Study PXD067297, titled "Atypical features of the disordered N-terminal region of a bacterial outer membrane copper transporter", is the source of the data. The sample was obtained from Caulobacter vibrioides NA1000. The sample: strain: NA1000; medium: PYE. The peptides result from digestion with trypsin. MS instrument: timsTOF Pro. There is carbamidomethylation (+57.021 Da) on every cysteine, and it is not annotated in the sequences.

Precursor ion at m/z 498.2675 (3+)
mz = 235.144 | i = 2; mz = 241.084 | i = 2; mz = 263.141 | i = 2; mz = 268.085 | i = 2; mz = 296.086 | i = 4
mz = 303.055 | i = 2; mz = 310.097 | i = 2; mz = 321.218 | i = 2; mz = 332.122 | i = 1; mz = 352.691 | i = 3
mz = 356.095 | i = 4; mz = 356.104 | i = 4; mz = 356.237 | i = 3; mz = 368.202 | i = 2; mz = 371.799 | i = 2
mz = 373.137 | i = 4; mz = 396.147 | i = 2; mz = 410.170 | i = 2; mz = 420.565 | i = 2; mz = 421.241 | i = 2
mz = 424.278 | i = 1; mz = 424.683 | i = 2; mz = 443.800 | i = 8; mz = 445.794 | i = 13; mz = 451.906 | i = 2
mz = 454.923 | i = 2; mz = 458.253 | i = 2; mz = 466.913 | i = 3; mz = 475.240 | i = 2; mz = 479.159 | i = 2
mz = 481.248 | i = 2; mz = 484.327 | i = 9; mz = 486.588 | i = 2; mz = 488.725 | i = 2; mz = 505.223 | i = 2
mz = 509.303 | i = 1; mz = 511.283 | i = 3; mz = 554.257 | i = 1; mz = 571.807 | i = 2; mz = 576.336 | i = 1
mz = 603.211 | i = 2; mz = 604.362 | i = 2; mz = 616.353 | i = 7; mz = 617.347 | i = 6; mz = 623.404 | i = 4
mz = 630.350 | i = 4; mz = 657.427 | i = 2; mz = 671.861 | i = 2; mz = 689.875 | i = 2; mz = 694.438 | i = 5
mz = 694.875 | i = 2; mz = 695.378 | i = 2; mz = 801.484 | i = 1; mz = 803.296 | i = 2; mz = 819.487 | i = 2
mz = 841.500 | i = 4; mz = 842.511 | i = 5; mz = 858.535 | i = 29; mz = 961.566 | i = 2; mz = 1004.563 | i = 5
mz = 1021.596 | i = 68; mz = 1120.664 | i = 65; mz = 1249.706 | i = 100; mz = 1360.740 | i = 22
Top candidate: DQEVYFARPVLR (prob. 99%)
Modifications: none
Formula: C68H105N19O19
Observed mass: 1491.781 Da
Residues whose order the peaks leave open: D1-Q2, A7-R8, P9-R12
Explained peaks: y10 at 1249.706, y8 at 1021.596, y9 at 1120.664, y7 at 858.535, y11-NH3 at 1360.740, y4 at 484.327, y10-H2O++ at 616.353, y6-NH3 at 694.438, y8-NH3 at 1004.563, b3 at 373.137, y5-NH3 at 623.404, y7-NH3 at 841.500, y6++ at 356.237, int. VY-CO at 235.144, int. VY at 263.141, int. VYFA at 481.248